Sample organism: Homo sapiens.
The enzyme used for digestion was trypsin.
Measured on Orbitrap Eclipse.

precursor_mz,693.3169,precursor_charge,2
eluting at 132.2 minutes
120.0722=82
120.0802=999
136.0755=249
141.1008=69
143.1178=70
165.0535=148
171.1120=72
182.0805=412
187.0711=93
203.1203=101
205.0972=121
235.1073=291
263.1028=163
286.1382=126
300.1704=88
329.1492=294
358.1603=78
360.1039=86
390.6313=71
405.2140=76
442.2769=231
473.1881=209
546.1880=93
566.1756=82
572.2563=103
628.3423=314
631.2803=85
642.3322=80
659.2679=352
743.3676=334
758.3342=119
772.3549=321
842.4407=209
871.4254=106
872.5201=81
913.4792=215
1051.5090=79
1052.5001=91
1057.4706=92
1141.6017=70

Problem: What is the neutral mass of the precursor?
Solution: Computed: 1384.619 Da. Method: (m/z − 1.00728) × 2.

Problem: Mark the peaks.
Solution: 182.0805 -> y1; 329.1492 -> y2; 300.1704 -> b2; 659.2679 -> b5; 772.3549 -> b6; 871.4254 -> b7; 1057.4706 -> b9; 143.1178 -> int VA-CO; 171.1120 -> int VA; 187.0711 -> int AD; 235.1073 -> int DF-CO; 263.1028 -> int DF; 286.1382 -> int VAD; 358.1603 -> int DEI; 360.1039 -> int DDE; 473.1881 -> int DDEI; 120.0802 -> immonium F; 136.0755 -> immonium Y

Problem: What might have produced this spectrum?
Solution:
- IWDDEIVADFY (near certain)

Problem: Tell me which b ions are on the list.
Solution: b2, b5, b6, b7 and b9.